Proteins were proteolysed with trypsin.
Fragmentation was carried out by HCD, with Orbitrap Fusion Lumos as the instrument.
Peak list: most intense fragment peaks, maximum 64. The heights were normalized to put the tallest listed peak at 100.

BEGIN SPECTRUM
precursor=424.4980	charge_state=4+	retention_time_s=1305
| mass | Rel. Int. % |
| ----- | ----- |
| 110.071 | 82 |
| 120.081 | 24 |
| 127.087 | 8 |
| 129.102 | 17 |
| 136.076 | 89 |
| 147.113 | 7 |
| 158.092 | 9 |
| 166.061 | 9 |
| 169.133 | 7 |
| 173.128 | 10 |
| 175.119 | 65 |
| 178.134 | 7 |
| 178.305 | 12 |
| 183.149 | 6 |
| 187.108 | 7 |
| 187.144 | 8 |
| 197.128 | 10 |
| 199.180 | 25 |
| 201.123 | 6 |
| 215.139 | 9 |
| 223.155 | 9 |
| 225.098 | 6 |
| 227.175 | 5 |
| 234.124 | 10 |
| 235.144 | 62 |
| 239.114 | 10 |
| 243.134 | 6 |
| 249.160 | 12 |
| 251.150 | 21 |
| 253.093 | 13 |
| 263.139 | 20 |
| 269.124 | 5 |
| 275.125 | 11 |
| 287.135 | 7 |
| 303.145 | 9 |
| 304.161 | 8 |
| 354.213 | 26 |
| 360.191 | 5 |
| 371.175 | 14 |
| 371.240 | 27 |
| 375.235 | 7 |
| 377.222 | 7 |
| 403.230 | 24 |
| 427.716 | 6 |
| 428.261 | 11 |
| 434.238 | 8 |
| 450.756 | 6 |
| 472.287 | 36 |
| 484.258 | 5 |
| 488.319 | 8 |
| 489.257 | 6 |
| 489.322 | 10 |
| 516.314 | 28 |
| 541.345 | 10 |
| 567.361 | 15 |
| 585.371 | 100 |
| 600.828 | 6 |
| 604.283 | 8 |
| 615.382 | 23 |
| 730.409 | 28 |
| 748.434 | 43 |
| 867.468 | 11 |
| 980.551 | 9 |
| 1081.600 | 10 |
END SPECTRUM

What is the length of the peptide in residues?
The peptide has 14 residues.

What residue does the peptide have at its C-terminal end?
R (arginine).

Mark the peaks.
175.119 y1 +R | 304.161 y2 +E | 403.230 y3 +V | 516.314 y4 +I | 615.382 y5 +V | 730.409 y6 +D | 867.468 y7 +H | 434.238 y7²⁺ | 980.551 y8 +L | 1081.600 y9 +T | 227.175 b2 +LI | 158.092 y1-NH3 | 287.135 y2-NH3 | 600.828 y10-H2O²⁺ | 199.180 a2 | 489.257 int LHHT | 110.071 imm. H

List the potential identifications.
1) LILHHTLHDVIVER (confident, 99%)

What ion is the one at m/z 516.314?
Ion y4 is the peak at m/z 516.314: the last 4 residues (IVER), charge 1+.